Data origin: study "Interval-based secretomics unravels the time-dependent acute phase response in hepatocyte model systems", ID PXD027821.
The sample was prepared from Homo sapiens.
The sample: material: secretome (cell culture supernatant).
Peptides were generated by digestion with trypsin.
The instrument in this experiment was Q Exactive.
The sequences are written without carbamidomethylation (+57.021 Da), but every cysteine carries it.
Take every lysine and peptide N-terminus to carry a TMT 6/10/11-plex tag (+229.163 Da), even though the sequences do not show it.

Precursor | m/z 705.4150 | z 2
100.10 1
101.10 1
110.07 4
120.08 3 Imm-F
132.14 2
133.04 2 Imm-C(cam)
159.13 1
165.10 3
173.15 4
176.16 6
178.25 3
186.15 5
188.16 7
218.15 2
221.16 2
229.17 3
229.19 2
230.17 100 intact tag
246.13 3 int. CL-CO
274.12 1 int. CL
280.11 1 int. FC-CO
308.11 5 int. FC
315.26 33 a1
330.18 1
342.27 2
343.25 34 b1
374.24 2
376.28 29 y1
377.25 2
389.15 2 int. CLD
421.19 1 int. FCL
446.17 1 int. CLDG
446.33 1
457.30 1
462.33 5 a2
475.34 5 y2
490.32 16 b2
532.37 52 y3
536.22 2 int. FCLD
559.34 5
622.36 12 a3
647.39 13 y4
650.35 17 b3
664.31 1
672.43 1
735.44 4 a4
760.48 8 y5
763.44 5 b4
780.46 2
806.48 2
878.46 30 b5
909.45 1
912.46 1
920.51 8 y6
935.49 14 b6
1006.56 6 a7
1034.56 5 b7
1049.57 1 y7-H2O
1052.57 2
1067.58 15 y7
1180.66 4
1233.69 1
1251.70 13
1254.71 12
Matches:
1. IFCLDGVK - 99%
PTMs: only the fixed ones
Elemental formula: C59[13C]8H110N12[15N]2O16S
Calculated monoisotopic mass: 1408.8154 Da
Matched intensity: 81%
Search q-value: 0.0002
From protein: Nicotinamide N-methyltransferase (NNMT, P40261)
Protein's organism: Homo sapiens